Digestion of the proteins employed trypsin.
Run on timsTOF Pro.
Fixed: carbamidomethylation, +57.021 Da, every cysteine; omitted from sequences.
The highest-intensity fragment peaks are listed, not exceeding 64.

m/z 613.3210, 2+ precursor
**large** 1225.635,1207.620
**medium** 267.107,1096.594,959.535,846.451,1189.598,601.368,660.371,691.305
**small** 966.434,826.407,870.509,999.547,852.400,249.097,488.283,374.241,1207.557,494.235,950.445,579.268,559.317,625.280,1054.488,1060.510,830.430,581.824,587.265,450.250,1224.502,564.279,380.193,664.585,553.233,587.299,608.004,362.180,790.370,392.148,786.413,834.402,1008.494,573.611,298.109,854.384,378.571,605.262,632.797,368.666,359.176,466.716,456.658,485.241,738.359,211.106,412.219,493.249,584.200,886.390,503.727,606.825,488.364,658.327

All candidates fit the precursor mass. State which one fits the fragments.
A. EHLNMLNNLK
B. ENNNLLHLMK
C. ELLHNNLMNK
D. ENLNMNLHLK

A

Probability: 0.99
Assigned peaks: 249.097 [b2-H2O] | 267.107 [b2] | 359.176 [internal LNM] | 362.180 [b3-H2O] | 374.241 [y3] | 380.193 [b3] | 488.283 [y4] | 494.235 [b4] | 601.368 [y5] | 625.280 [b5] | 738.359 [b6] | 834.402 [b7-H2O] | 846.451 [y7] | 852.400 [b7] | 959.535 [y8] | 1096.594 [y9] | 1225.635 [parent]